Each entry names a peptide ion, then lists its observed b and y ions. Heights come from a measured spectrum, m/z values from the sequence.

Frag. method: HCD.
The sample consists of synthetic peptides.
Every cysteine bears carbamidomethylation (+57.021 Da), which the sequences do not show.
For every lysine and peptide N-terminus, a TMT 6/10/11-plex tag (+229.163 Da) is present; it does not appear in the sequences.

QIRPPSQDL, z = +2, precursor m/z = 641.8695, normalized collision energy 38
132.102 6 y1
247.129 5 y2
358.229 40 b1
362.737 2 b4^2+
375.187 2 y3
411.263 3 b5^2+
454.779 6 b6^2+
471.313 18 b2
518.809 17 b7^2+
559.272 7 y5
576.322 100 b8^2+
627.414 13 b3
656.325 56 y6
812.426 10 y7
908.552 2 b6
925.510 15 y8

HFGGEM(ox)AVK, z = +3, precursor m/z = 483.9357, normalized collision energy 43
184.118 3 b1^2+
257.652 6 b2^2+
286.163 23 b3^2+
314.674 33 b4^2+
367.229 70 b1
376.276 100 y1
379.195 47 b5^2+
452.713 12 b6^2+
475.344 45 y2
514.298 13 b2
546.381 30 y3
571.319 13 b3
628.340 17 b4
757.383 17 b5

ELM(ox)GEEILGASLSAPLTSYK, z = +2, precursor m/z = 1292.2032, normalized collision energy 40
359.213 59 b1
376.276 47 y1
472.297 38 b2
539.339 30 y2
619.332 9 b3
626.371 41 y3
676.354 3 b4
727.419 36 y4
805.396 9 b5
840.503 5 y5
934.439 29 b6
937.556 100 y6
1008.593 23 y7
1047.523 17 b7
1095.625 22 y8
1160.607 7 b8
1208.709 9 y9
1217.629 6 b9
1288.666 3 b10
1295.741 12 y10
1366.778 6 y11
1375.698 3 b11
1423.799 15 y12
1536.883 10 y13
1649.968 3 y14
1965.074 1 y17

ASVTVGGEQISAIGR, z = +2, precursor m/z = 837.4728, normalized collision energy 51
175.119 52 y1
232.140 18 y2
301.207 91 b1
345.224 5 y3
388.239 100 b2
416.262 9 y4
487.308 52 b3
503.294 7 y5
588.355 70 b4
616.378 3 y6
687.424 17 b5
744.436 22 y7
801.467 20 b7
930.500 10 y9
987.522 2 y10
1058.568 3 b9
1086.590 2 y11

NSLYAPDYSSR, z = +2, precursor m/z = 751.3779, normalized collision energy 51
175.119 54 y1
262.151 12 y2
314.140 6 y5^2+
344.213 62 b1
349.183 7 y3
431.245 100 b2
512.246 38 y4
544.329 58 b3
627.273 1 y5
707.393 24 b4
724.326 3 y6
778.430 5 b5
795.363 2 y7
990.509 1 b7

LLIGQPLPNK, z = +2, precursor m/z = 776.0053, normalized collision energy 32
343.254 39 b1
376.276 17 y1
456.338 57 b2
490.319 3 y2
569.422 43 b3
587.371 100 y3
626.444 22 b4
700.456 6 y4
754.502 68 b5
797.508 83 y5
851.555 5 b6
925.567 4 y6
964.639 28 b7
982.588 43 y7
1095.672 18 y8
1175.735 3 b9
1208.756 15 y9

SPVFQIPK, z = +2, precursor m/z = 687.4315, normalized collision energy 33
317.202 50 b1
376.276 11 y1
473.328 100 y2
513.323 14 b3
529.334 8 y7^2+
586.413 12 y3
660.392 15 b4
714.471 9 y4
788.450 25 b5
861.540 9 y5
901.534 27 b6
960.608 1 y6
1057.661 20 y7

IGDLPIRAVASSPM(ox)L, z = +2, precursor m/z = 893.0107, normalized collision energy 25
279.137 2 y2
343.254 17 b1
376.190 42 y3
400.276 3 b2
463.222 7 y4
497.816 2 b7^2+
515.303 100 b3
550.254 2 y5
582.869 3 b9^2+
618.387 4 b10^2+
621.291 3 y6
628.387 13 b4
661.903 4 b11^2+
705.419 12 b12^2+
753.946 2 b13^2+
827.463 17 b14^2+
838.524 2 b6
1157.635 5 y11
1164.730 2 b9
1235.767 2 b10
1270.719 18 y12
1322.799 2 b11
1409.831 6 b12
1442.767 3 y14

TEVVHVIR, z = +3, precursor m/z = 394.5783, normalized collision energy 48
175.119 42 y1
262.669 6 y4^2+
288.203 16 y2
331.218 37 b1
387.271 24 y3
460.260 100 b2
524.330 9 y4
559.329 16 b3
623.399 2 y5
658.397 2 b4

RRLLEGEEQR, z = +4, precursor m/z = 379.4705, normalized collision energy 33
175.119 48 y1
299.866 59 b5^3+
303.178 100 y2
318.873 42 b6^3+
328.232 17 b3^2+
361.887 53 b7^3+
404.901 25 b8^3+
432.220 62 y3
449.295 43 b5^2+
477.806 57 b6^2+
542.327 65 b7^2+
561.263 14 y4
606.849 26 b8^2+
618.284 28 y5

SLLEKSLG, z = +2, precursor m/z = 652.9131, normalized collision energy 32
317.202 31 b1
430.286 29 b2
515.339 43 b5^2+
543.370 23 b3
558.855 65 b6^2+
615.397 100 b7^2+
633.413 34 y4
672.413 31 b4
762.456 22 y5
875.540 21 y6
988.624 15 y7

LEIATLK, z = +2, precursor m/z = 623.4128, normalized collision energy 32
343.254 61 b1
376.276 61 y1
472.297 100 b2
489.360 30 y2
585.381 50 b3
590.407 48 y3
656.418 46 b4
661.445 73 y4
757.466 34 b5
774.529 53 y5
870.550 23 b6
903.571 62 y6